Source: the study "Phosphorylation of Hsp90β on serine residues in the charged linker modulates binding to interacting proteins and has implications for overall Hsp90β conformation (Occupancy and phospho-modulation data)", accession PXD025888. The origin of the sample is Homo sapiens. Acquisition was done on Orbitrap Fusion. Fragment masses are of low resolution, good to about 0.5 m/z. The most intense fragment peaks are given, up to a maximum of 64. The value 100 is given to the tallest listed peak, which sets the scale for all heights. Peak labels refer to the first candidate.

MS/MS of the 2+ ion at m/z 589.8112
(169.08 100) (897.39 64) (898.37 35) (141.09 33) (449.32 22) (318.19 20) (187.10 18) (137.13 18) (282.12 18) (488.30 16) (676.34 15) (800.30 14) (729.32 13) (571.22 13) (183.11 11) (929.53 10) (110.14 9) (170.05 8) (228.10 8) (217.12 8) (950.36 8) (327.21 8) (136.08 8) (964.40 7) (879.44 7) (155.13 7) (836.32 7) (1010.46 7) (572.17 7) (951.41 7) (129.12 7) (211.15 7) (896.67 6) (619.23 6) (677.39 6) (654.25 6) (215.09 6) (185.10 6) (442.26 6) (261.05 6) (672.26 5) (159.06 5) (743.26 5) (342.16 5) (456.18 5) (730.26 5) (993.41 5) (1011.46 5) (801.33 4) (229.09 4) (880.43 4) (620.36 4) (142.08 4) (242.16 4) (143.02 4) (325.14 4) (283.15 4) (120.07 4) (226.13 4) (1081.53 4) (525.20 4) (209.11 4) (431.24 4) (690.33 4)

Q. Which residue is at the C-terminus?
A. K, that is, lysine.

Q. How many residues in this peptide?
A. It contains 12 residues.

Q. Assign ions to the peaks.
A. y1 at 155.13, y2 at 226.13, y3 at 327.21, y4 at 442.26, y5 at 571.22, y6 at 672.26, y7 at 729.32, y8 at 800.30, y9 at 897.39, y9(2+) at 449.32, y10 at 1010.46, y11 at 1081.53, b2 at 169.08, b3 at 282.12, y1-H2O at 137.13, y2-NH3 at 209.11, y6-H2O at 654.25, y9-H2O at 879.44, y10-NH3 at 993.41, a2 at 141.09, y7 iso1 at 730.26, y8 iso1 at 801.33, y9 iso1 at 898.37, y10 iso1 at 1011.46

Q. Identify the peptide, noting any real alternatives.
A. PALPAGTEDTAK(+8) (secure, 99%)